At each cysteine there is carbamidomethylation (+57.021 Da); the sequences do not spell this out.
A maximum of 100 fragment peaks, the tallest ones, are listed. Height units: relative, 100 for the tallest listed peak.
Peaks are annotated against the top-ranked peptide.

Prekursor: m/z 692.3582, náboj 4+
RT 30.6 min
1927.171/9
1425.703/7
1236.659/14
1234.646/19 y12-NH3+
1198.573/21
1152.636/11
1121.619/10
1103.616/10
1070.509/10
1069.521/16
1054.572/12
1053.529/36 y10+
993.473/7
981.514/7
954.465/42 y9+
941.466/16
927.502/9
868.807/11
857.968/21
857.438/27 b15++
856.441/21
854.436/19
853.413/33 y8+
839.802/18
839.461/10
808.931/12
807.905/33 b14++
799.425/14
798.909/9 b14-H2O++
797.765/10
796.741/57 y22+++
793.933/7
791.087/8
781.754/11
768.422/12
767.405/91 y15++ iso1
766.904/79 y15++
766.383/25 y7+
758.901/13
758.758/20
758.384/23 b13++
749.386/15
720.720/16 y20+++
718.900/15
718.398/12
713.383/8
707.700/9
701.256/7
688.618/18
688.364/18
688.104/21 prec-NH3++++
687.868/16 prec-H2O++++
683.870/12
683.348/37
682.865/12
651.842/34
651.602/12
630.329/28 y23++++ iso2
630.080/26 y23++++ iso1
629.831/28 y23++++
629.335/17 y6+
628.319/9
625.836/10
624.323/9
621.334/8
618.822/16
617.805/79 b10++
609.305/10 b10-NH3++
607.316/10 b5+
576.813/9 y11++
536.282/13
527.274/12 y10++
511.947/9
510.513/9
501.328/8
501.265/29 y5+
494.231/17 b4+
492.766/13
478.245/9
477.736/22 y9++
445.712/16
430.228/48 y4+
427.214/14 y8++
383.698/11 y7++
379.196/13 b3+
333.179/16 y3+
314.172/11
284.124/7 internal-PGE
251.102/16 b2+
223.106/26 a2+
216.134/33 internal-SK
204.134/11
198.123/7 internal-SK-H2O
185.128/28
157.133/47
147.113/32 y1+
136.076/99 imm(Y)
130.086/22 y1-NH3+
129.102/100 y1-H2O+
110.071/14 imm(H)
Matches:
1) YSKN(deam)ILDRQDPPSVVVTSHQAPGEK, probability 98%
Mods: deamidation on N4
Elemental formula: C120H192N34O41
Theoretical neutral mass: 2765.3984 Da
Mass error: +1.9 ppm
Intensity explained: 61%
Backbone bonds with an ion: 16 of 24
Source protein: Zinc-alpha-2-glycoprotein (AZGP1, P25311)
Location: 196-220
Taxon: Homo sapiens

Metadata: The sample was taken from Homo sapiens. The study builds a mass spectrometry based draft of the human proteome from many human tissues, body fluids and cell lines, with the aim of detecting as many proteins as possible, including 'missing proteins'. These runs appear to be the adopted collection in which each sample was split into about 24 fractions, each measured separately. The peptides result from digestion with trypsin. These are HCD spectra.